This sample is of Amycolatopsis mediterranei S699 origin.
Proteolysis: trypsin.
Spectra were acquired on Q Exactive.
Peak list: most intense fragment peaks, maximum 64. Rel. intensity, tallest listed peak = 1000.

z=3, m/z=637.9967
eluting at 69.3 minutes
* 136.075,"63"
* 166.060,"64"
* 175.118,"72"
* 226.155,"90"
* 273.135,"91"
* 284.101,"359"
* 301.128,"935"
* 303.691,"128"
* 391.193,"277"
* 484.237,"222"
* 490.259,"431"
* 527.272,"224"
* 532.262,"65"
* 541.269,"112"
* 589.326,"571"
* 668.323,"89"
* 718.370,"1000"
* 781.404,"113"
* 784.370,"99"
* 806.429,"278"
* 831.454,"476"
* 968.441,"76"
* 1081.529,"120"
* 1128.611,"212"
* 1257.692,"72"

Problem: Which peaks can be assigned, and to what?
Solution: 718.370 is y6, 301.128 is b2, 589.326 is y5, 831.454 is y7, 490.259 is y4, 806.429 is y14(2+), 391.193 is y3, 484.237 is int. PKEE, 1128.611 is y10, 1081.529 is b9, 541.269 is b9(2+), 784.370 is b6, 273.135 is a2, 226.155 is int. PK, 668.323 is int. PKEEPS, 968.441 is b8, 175.118 is y1, 532.262 is b9-H2O(2+), 136.075 is imm. Y

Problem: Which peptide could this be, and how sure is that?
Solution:
1. YHPKEEPSLIEVVSER 0.99

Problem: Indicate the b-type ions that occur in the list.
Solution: b2, b6, b8 and b9.

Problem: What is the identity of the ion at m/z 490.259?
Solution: m/z 490.259 is labelled y4, which refers to the last 4 residues (VSER), charge 1+.

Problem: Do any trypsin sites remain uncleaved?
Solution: It contains 1, located after K4.

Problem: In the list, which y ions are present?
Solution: y1, y3, y4, y5, y6, y7, y10 and y14.